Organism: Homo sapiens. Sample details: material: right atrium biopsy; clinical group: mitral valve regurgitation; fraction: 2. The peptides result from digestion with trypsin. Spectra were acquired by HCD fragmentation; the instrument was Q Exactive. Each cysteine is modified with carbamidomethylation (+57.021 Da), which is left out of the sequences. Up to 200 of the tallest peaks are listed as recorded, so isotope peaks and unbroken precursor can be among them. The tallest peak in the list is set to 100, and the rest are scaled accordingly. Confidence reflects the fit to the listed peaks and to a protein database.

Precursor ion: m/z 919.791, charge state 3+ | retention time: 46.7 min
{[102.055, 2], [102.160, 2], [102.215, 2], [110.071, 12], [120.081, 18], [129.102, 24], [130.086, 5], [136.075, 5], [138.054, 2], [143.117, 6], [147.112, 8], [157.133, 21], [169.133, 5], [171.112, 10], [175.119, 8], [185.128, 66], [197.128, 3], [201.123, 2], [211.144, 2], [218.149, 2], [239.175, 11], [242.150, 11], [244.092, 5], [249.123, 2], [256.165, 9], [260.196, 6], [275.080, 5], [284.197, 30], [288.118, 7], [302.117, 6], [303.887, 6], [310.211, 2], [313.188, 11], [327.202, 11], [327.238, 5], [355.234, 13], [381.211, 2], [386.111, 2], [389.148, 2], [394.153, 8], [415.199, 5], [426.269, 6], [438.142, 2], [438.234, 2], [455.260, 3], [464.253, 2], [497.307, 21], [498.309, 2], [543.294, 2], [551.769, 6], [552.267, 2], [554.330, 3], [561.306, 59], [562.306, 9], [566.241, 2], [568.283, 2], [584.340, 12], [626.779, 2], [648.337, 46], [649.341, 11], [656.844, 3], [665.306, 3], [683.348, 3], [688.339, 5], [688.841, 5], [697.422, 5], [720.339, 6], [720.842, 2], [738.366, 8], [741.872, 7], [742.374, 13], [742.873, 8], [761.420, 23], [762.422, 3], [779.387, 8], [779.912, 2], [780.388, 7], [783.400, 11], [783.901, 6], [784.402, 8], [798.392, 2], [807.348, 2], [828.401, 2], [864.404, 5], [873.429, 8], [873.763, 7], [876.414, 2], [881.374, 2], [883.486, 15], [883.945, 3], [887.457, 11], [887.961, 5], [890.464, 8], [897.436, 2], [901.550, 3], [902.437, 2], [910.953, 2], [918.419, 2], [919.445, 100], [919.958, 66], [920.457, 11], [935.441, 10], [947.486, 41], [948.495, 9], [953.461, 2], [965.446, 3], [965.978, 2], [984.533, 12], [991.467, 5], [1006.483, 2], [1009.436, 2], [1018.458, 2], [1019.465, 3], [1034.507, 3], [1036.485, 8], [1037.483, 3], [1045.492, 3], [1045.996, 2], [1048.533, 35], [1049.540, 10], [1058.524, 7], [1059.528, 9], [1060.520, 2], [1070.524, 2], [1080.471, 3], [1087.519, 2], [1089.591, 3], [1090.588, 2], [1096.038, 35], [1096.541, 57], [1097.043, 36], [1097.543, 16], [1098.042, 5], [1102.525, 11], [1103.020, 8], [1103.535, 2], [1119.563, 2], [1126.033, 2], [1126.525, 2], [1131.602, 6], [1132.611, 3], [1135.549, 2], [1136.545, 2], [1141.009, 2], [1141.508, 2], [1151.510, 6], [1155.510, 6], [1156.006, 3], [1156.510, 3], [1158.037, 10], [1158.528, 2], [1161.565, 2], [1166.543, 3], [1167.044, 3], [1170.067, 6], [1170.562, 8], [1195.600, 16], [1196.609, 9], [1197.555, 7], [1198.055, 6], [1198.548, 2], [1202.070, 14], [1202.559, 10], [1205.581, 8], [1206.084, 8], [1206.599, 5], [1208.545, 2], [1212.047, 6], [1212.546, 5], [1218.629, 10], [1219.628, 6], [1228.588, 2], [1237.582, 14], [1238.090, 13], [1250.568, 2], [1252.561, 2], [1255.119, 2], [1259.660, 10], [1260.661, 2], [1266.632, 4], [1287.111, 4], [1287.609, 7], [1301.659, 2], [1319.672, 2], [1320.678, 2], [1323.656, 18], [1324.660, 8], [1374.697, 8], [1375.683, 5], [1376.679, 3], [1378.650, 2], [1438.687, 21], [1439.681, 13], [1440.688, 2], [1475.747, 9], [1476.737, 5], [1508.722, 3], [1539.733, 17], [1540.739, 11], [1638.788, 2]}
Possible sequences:
  IAVAAQNCYKVTN(deam)GAFTGEISPGM(ox)IK [55%]
  IAVAAQNCYKVTN(deam)GAFTGEISP(ox)GMIK [45%]
Positional isomers that this scan does not fully resolve.
Protein: Triosephosphate isomerase (TPI1, P60174); Position in protein: 60-85
Peak identities for the first candidate:
102.055	imm. E
120.081	imm. F
129.102	y_1-H2O
130.086	y_1-NH3
136.075	imm. Y
143.117	internal AV-CO
147.112	y_1
157.133	a_2
171.112	internal AV
185.128	b_2
201.123	internal VT
242.150	internal AVA
244.092	internal N(deam)GA
249.123	internal FT
260.196	y_2
275.080	internal NC
284.197	b_3
288.118	internal TGE
302.117	internal PGM(ox)
313.188	internal AVAA
327.238	a_4
355.234	b_4
381.211	y_7^2
389.148	internal SPGM(ox)
415.199	internal PGM(ox)I
426.269	b_5
438.142	internal NCY
464.253	y_4
497.307	y_5-CH4SO
498.309	y_5-CH4SO iso1
551.769	b_10-NH3^2
552.267	b_10-NH3^2 iso1
554.330	b_6
561.306	y_5
562.306	y_5 iso1
566.241	internal NCYK
584.340	y_6-CH4SO
648.337	y_6
649.341	y_6 iso1
697.422	y_7-CH4SO
761.420	y_7
762.422	y_7 iso1
828.401	b_8
873.429	y_8-NH3
883.486	y_9-CH4SO
883.945	y_17^2
890.464	y_8
897.436	b_17-NH3^2
947.486	y_9
948.495	y_9 iso1
984.533	y_10-CH4SO
991.467	b_9
1036.485	y_19-H2O^2
1045.492	y_19^2
1045.996	y_19^2 iso1
1048.533	y_10
1049.540	y_10 iso1
1070.524	y_20-CH4SO^2
1102.525	y_20^2
1103.020	y_20^2 iso1
1119.563	b_10
1131.602	y_11-CH4SO
1132.611	y_11-CH4SO iso1
1158.037	y_21-NH3^2
1166.543	y_21^2
1167.044	y_21^2 iso1
1170.067	y_22-CH4SO^2
1170.562	y_22-CH4SO^2 iso1
1195.600	y_11
1196.609	y_11 iso1
1202.070	y_22^2
1205.581	y_23-CH4SO^2
1206.084	y_23-CH4SO^2 iso1
1218.629	b_11
1219.628	b_11 iso1
1228.588	y_23-H2O^2
1237.582	y_23^2
1238.090	y_23^2 iso1
1255.119	y_24-CH4SO^2
1259.660	y_13-CH4SO
1260.661	y_13-CH4SO iso1
1266.632	y_12
1287.111	y_24^2
1287.609	y_24^2 iso1
1301.659	b_12-H2O
1319.672	b_12
1320.678	b_12 iso1
1323.656	y_13
1324.660	y_13 iso1
1438.687	y_14
1439.681	y_14 iso1
1440.688	y_14 iso2
1539.733	y_15
1540.739	y_15 iso1
1638.788	y_16